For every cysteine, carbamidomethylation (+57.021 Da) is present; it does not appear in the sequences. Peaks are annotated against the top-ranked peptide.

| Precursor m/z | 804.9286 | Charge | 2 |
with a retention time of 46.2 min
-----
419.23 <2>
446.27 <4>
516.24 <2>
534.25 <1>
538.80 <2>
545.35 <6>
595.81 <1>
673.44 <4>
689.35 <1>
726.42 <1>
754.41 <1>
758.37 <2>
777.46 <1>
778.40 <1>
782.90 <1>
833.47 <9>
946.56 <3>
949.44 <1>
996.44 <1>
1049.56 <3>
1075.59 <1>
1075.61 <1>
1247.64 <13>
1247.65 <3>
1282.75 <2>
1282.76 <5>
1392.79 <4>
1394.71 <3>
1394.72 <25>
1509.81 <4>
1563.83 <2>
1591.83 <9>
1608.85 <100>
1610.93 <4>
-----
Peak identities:
y4 446.27
y5 545.35
y6 673.44
y7 833.47
y8 946.56
y9 1075.59
y10^2 595.81
y11 1247.64
y12 1394.71
y13^2 754.41
b4 419.23
b5 534.25
y12-NH3^2 689.35
b5-H2O 516.24
b7-H2O 758.37
p 1608.85
Potential peptides:
#1 TLFGDELCKVASLR | 99%
PTMs: only the fixed ones; Monoisotopic mass: 1607.8341 Da; Precursor mass error: +5.3 ppm; Explained intensity: 68%; Backbone bonds with an ion: 10 of 13; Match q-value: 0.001; Species: Bos taurus; Measured neutral mass: 1607.843 Da; Termini: one end was not made by the enzyme; Order not fixed by the main ion series: A11-R14

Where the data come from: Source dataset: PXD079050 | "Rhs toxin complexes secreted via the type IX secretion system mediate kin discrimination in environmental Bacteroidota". The material is from Chryseobacterium nematophagum. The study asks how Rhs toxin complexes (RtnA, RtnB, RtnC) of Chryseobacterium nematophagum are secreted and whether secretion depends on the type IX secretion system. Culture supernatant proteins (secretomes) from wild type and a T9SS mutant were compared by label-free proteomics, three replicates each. Sample details: material: culture supernatant (secreted proteins); time: overnight culture; extract: TCA precipitation. Peptides were produced with trypsin as the protease. Which instrument? timsTOF HT.